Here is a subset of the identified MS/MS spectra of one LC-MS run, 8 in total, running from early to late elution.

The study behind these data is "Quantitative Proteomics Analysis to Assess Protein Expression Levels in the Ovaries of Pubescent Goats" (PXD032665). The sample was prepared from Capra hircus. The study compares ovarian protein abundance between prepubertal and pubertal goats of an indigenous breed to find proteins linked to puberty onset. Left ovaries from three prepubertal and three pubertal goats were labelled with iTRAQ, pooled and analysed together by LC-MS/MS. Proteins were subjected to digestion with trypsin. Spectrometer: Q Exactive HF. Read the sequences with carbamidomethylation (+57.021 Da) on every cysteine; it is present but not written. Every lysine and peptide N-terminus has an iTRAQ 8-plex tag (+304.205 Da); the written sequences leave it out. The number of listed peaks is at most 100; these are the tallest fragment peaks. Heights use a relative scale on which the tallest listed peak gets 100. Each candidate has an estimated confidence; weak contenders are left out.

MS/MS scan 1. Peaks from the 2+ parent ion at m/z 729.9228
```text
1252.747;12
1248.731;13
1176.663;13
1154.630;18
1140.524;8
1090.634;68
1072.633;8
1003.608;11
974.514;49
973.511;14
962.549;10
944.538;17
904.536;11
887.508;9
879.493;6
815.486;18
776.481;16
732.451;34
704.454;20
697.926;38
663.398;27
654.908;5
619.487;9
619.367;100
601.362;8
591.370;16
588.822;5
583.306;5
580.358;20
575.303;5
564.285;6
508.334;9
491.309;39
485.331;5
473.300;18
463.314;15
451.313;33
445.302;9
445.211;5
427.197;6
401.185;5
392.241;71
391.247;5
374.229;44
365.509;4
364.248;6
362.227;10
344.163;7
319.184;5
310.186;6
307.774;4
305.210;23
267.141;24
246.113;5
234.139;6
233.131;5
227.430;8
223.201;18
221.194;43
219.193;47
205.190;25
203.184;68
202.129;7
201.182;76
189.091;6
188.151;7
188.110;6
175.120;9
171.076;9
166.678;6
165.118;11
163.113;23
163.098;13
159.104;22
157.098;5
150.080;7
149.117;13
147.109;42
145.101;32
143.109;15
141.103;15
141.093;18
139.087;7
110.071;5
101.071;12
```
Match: SVQLM[Oxidation]EK
Certainty: 0.99
Fragment ions: 101.07 = imm Q | 305.21 = cleaved tag | 364.25 = a1 | 392.24 = b1 | 451.31 = y1 | 463.31 = a2 | 473.30 = b2-H2O | 491.31 = b2 | 580.36 = y2 | 591.37 = a3 | 601.36 = b3-H2O | 619.37 = b3 | 663.40 = y3-CH4SO | 697.93 = prec-CH4SO++ | 704.45 = a4 | 732.45 = b4 | 776.48 = y4-CH4SO | 815.49 = b5-CH4SO | 879.49 = b5 | 904.54 = y5-CH4SO | 1003.61 = y6-CH4SO

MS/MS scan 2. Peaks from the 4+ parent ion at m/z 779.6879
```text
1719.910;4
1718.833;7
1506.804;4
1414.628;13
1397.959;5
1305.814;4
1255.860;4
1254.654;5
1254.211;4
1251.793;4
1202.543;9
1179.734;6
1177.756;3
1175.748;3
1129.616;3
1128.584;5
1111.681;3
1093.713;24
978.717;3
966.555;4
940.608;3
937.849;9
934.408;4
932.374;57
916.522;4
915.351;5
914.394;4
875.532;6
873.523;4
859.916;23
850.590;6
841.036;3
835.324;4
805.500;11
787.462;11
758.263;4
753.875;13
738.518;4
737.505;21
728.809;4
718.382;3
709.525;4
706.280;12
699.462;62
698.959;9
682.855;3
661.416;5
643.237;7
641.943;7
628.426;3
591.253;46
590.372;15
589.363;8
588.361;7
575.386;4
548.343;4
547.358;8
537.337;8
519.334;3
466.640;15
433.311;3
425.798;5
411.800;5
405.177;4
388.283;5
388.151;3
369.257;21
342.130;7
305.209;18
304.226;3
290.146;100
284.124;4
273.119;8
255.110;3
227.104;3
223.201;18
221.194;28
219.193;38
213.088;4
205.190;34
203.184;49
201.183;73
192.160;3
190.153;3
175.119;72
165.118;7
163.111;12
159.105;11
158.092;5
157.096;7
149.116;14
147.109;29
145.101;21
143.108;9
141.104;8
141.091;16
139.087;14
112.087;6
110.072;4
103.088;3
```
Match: KIKDPDAAKPEDWDDR
Certainty: 0.99
Fragment ions: 112.09 = imm R-NH3 | 158.09 = y1-NH3 | 175.12 = y1 | 213.09 = internal DP | 227.10 = internal PE | 273.12 = y2-NH3 | 284.12 = internal PDA | 290.15 = y2 | 305.21 = cleaved tag | 342.13 = internal PED | 369.26 = b1++ | 388.15 = y3-NH3 | 405.18 = y3 | 425.80 = b2++ | 466.64 = b4+++ | 537.34 = b6+++ | 591.25 = y4 | 641.94 = b3++ | 643.24 = internal PEDWD | 661.42 = internal IKD | 699.46 = b4++ | 706.28 = y5 | 709.53 = a1 | 728.81 = b9+++ | 737.51 = b1 | 753.88 = y10++ | 758.26 = internal PEDWDD | 787.46 = internal PDAAK | 805.50 = b6++ | 835.32 = y6 | 841.04 = b7++ | 850.59 = b2 | 859.92 = y12++ | 915.35 = y7-NH3 | 932.37 = y7 | 1718.83 = y12

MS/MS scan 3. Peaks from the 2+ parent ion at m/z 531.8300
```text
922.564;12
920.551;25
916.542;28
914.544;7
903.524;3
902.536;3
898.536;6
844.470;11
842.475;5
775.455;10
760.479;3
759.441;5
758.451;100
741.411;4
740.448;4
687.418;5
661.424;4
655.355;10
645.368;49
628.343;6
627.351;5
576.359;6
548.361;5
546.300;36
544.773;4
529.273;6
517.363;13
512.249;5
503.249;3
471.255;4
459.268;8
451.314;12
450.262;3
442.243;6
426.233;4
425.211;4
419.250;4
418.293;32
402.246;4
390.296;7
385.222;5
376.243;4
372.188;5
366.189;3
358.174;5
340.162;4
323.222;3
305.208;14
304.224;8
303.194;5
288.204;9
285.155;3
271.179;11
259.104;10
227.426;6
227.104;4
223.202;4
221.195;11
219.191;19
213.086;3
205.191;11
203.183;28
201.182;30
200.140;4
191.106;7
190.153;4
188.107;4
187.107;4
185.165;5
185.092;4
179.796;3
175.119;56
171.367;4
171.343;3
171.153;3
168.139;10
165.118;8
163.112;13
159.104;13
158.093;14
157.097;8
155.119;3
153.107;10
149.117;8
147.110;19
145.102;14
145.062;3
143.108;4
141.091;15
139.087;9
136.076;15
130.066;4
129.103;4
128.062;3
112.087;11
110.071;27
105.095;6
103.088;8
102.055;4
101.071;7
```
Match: IVSGNLR
Certainty: 0.99
Species: Capra hircus
Fragment ions: 112.09 = imm R-NH3 | 158.09 = y1-NH3 | 175.12 = y1 | 259.10 = internal SGN | 271.18 = y2-NH3 | 285.16 = internal GNL | 288.20 = y2 | 358.17 = internal VSGN | 372.19 = internal SGNL | 385.22 = y3-NH3 | 402.25 = y3 | 418.29 = b1 | 442.24 = y4-NH3 | 459.27 = y4 | 517.36 = b2 | 529.27 = y5-NH3 | 546.30 = y5 | 627.35 = y6-H2O | 628.34 = y6-NH3 | 645.37 = y6 | 661.42 = b4 | 775.46 = b5

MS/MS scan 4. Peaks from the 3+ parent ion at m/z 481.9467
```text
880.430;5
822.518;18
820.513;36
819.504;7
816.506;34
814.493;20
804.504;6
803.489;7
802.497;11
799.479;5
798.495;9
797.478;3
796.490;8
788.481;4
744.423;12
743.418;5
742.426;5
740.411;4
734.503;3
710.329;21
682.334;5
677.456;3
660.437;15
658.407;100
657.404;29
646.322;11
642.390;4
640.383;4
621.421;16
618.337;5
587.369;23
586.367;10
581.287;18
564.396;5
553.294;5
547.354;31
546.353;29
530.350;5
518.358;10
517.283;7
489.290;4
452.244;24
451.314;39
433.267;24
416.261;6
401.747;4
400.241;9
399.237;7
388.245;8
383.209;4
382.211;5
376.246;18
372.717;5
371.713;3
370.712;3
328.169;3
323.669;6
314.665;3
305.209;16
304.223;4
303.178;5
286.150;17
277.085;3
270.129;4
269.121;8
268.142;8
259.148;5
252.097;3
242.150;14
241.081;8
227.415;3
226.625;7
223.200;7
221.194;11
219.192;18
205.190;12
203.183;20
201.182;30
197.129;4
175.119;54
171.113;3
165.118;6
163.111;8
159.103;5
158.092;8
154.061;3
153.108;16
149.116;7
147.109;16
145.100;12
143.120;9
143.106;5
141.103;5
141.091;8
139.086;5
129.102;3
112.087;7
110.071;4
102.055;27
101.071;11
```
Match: M[Oxidation]EEIGLK
Certainty: 0.90
Fragment ions: 102.06 = imm E | 305.21 = cleaved tag | 451.31 = y1 | 452.24 = b1 | 553.29 = a2 | 564.40 = y2 | 581.29 = b2 | 621.42 = y3 | 682.33 = a3 | 710.33 = b3 | 734.50 = y4 | 880.43 = b5

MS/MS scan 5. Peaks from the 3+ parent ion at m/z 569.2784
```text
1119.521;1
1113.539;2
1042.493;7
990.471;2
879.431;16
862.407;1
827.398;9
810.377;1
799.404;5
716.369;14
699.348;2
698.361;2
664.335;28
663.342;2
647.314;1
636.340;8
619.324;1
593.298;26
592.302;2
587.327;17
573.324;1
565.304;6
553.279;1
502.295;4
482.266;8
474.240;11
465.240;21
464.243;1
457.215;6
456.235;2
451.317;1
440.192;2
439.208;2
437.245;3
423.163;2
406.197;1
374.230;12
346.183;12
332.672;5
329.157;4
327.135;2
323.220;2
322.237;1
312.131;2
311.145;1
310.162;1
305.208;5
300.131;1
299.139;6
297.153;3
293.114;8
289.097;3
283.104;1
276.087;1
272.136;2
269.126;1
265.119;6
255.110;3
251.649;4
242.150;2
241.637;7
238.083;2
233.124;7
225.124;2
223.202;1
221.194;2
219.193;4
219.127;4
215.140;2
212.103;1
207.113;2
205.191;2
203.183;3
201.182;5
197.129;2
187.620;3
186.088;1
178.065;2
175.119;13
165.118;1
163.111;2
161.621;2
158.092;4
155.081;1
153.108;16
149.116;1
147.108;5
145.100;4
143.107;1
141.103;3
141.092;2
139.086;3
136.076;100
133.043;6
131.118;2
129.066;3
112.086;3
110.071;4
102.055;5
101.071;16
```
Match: CQAYYELQGNR
Certainty: 0.99
Fragment ions: 101.07 = imm Q | 102.06 = imm E | 112.09 = imm R-NH3 | 133.04 = imm C(cam) | 136.08 = imm Y | 158.09 = y1-NH3 | 175.12 = y1 | 186.09 = internal QG | 242.15 = internal LQ | 265.12 = internal YE-CO | 272.14 = y2-NH3 | 293.11 = internal YE | 299.14 = internal YY-CO | 300.13 = internal QGN | 327.14 = internal YY | 329.16 = y3-NH3 | 346.18 = y3 | 406.20 = internal YEL | 437.25 = a1 | 456.24 = y4-H2O | 457.22 = y4-NH3 | 465.24 = b1 | 474.24 = y4 | 565.30 = a2 | 587.33 = y5 | 593.30 = b2 | 636.34 = a3 | 647.31 = b3-NH3 | 664.34 = b3 | 698.36 = y6-H2O | 699.35 = y6-NH3 | 716.37 = y6 | 799.40 = a4 | 810.38 = b4-NH3 | 827.40 = b4 | 862.41 = y7-NH3 | 879.43 = y7 | 990.47 = b5 | 1042.49 = y8 | 1113.54 = y9 | 1119.52 = b6

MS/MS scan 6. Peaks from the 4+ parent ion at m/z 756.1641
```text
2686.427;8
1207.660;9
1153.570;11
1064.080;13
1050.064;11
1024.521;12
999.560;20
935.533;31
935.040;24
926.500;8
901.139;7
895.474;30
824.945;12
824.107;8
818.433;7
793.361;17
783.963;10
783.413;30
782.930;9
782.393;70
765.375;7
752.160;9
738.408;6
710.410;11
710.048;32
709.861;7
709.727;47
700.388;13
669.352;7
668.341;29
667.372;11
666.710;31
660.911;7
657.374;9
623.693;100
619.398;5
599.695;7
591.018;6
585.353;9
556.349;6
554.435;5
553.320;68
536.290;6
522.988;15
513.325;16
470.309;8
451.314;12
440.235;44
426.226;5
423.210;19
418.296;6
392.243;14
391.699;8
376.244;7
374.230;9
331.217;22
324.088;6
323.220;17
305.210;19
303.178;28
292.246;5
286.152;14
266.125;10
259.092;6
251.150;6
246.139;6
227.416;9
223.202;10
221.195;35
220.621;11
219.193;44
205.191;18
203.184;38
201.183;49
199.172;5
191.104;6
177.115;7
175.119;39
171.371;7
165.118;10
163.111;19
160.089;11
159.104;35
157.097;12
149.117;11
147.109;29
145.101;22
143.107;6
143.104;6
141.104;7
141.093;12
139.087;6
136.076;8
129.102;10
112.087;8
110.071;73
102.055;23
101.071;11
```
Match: SIRPFKVETSDEEINDLHQR
Certainty: 0.90
Fragment ions: 101.07 = imm Q | 102.06 = imm E | 110.07 = imm H | 112.09 = imm R-NH3 | 175.12 = y1 | 220.62 = y3++ | 251.15 = internal LH | 259.09 = internal EE | 266.13 = internal HQ | 286.15 = y2-NH3 | 303.18 = y2 | 331.22 = b3++ | 391.70 = y6++ | 392.24 = b1 | 423.21 = y3-NH3 | 440.24 = y3 | 536.29 = y4-NH3 | 553.32 = y4 | 556.35 = b9+++ | 585.35 = b10+++ | 623.69 = b11+++ | 660.91 = b6-NH3++ | 666.71 = b12+++ | 668.34 = y5 | 709.73 = b13+++ | 765.38 = y6-NH3 | 782.39 = y6 | 793.36 = y13++ | 895.47 = y7 | 935.04 = b11++ | 999.56 = b12++ | 1024.52 = y8 | 1064.08 = b13++ | 1153.57 = y9

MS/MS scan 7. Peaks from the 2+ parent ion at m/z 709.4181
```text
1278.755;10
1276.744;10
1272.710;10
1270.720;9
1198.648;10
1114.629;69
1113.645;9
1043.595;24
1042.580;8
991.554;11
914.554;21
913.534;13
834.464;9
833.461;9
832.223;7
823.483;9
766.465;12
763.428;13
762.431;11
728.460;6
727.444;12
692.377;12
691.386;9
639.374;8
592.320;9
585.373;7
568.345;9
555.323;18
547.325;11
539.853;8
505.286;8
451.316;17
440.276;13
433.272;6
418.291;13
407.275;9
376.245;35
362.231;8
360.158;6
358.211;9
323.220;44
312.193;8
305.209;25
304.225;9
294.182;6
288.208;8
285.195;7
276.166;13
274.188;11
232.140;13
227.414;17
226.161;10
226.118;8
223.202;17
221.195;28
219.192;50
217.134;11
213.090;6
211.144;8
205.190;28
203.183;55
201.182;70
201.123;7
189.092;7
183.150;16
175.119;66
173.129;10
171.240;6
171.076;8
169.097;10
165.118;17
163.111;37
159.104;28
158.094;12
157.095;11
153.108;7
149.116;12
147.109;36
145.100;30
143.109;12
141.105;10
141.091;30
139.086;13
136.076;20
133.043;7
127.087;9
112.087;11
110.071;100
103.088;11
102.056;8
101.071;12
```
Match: AESVAAPITVR
Certainty: 0.99
Fragment ions: 102.06 = imm E | 112.09 = imm R-NH3 | 158.09 = y1-NH3 | 175.12 = y1 | 274.19 = y2 | 305.21 = cleaved tag | 358.21 = y3-NH3 | 376.25 = b1 | 505.29 = b2 | 568.35 = y5-NH3 | 585.37 = y5 | 592.32 = b3 | 639.37 = y6-NH3 | 691.39 = b4 | 727.44 = y7 | 762.43 = b5 | 833.46 = b6 | 834.46 = b6 iso1 | 913.53 = y9 | 1042.58 = y10 | 1043.60 = b8

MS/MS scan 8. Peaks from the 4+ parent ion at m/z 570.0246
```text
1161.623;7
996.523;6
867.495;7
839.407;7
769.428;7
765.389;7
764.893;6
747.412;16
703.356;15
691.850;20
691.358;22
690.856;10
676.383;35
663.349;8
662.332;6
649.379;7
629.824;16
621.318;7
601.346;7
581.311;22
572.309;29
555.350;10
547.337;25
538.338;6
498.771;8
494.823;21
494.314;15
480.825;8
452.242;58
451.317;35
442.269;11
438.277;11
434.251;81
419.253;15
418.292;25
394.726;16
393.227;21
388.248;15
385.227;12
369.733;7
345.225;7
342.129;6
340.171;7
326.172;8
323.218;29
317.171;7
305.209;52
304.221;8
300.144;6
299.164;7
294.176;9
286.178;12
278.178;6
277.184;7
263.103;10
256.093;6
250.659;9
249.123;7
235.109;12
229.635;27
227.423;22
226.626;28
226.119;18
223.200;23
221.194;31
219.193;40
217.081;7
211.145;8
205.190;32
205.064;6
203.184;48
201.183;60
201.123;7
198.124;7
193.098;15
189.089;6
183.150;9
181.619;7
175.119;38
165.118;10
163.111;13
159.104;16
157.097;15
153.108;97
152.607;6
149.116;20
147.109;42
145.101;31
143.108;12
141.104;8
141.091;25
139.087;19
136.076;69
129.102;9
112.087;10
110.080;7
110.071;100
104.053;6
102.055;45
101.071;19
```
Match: M[Oxidation]M[Oxidation]GSEFDFEEMKR
Certainty: 0.90
Species: Capra hircus
Fragment ions: 102.06 = imm E | 104.05 = imm M | 112.09 = imm R-NH3 | 175.12 = y1 | 369.73 = y3++ | 434.25 = y4++ | 452.24 = b1 | 498.77 = y5++ | 572.31 = y6++ | 621.32 = y7-NH3++ | 629.82 = y7++ | 703.36 = y8++ | 867.50 = y4